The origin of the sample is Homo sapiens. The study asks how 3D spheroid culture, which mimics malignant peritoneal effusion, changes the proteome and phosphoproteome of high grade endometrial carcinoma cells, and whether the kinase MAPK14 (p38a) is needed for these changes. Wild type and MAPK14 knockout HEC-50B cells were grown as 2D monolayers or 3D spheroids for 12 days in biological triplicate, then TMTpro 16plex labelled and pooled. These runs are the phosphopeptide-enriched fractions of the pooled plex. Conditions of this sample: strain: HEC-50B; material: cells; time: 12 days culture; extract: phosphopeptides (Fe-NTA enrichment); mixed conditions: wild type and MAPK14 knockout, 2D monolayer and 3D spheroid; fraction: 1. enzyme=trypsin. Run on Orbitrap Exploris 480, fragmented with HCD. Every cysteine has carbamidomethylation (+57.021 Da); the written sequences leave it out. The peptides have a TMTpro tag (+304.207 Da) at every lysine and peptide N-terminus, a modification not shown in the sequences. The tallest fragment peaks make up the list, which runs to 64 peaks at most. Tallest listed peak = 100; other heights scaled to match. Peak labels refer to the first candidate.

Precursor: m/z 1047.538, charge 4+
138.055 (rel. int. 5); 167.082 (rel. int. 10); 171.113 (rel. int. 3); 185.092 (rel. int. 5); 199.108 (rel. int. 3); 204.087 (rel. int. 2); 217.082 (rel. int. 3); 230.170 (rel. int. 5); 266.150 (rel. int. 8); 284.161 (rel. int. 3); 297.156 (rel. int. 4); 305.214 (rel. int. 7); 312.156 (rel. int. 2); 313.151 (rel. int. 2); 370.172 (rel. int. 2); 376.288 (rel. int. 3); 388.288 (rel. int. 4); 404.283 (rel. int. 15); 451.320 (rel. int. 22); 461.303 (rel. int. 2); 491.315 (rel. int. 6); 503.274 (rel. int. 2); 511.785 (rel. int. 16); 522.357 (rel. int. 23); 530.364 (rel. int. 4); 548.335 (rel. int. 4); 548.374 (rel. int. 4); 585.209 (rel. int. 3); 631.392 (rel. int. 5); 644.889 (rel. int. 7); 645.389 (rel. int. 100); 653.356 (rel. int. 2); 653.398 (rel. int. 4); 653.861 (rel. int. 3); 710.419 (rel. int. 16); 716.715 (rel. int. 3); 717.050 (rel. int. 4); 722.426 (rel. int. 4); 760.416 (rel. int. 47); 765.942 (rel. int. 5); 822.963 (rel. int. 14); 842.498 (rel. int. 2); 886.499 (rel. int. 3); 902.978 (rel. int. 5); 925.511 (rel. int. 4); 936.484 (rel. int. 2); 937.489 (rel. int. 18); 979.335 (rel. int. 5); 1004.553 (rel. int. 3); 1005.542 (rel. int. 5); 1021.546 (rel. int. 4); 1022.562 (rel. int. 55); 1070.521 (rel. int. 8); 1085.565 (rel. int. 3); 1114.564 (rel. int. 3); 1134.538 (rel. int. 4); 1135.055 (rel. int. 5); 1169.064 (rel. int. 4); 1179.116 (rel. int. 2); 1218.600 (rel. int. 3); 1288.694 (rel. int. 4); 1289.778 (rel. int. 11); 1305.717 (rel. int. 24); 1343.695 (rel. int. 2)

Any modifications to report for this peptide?
Yes (phosphorylation on S13).

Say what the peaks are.
* 451.320 = y1 +K
* 522.357 = y2 +A
* 653.398 = y3 +M
* 710.419 = y4 +G
* 925.511 = y6 +TN
* 1022.562 = y7 +P
* 511.785 = y7++
* 1305.717 = y10 +PSV
* 653.356 = y10++
* 404.283 = b1 +V
* 491.315 = b2 +S
* 548.335 = b3 +G
* 645.389 = b4 +P
* 760.416 = b5 +D
* 1289.778 = b7 +PK
* 722.426 = b9++ +PG
* 765.942 = b10++ +S
* 822.963 = b11++ +N
* 902.978 = b12++ +C
* 1070.521 = b15++ +S[+79.9663]PA
* 1004.553 = y7-H2O
* 1005.542 = y7-NH3
* 503.274 = y7-NH3++
* 1288.694 = y10-NH3
* 937.489 = b13-H3PO4++
* 1085.565 = b16-H3PO4++
* 1169.064 = b17-H2O++
* 1218.600 = b18-H2O++
* 376.288 = a1
* 167.082 = internal PS-H2O
* 171.113 = internal PT-CO
* 185.092 = internal PS
* 199.108 = internal PT
* 217.082 = internal SE
* 266.150 = internal VPS-H2O
* 284.161 = internal VPS
* 297.156 = internal PAQ
* 313.151 = internal PTN
* 370.172 = internal PTNG
* 530.364 = internal PK
* 305.214 = cleaved tag
* 653.861 = y10++ 13C

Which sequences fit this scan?
1. VSGPDPKPGSNCS[+79.9663]PAQSVLSEVPSVPTNGMAK (firm)